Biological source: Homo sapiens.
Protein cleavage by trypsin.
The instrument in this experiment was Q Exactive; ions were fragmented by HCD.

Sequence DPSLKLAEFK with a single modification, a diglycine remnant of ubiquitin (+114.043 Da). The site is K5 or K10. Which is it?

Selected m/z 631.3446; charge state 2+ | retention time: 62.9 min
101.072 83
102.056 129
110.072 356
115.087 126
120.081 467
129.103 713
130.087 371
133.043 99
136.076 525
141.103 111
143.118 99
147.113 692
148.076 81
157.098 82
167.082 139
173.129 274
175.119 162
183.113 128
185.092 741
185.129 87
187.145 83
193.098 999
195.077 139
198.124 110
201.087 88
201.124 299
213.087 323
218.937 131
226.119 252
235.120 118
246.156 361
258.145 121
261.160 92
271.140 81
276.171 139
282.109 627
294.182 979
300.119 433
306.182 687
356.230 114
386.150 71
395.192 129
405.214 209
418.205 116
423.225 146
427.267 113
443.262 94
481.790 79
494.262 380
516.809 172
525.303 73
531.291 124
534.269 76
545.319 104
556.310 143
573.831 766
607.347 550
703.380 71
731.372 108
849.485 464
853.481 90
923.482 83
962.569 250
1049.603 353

Modification site K5, peptide DPSLK(gg)LAEFK. Placement on K5 fits y1 at 147.113, y2 at 294.182 and y5 at 607.347; placement on K10 does not.

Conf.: confident
Peaks accounted for: imm E (102.056) | imm F (120.081) | y1-H2O (129.103) | y1-NH3 (130.087) | y1 (147.113) | int. SL-CO (173.129) | int. SL-H2O (183.113) | a2 (185.092) | int. LA (185.129) | b2-H2O (195.077) | int. AE (201.087) | int. SL (201.124) | b2 (213.087) | y2-H2O (276.171) | b3-H2O (282.109) | y2 (294.182) | b3 (300.119) | int. LK(gg) (356.230) | b4-H2O (395.192) | y3-H2O (405.214) | y3 (423.225) | int. K(gg)LA (427.267) | int. SLK(gg) (443.262) | y7^2 (481.790) | y4 (494.262) | y8^2 (525.303) | int. K(gg)LAE (556.310) | y9^2 (573.831) | y5 (607.347) | y6 (849.485) | y7 (962.569) | y8 (1049.603)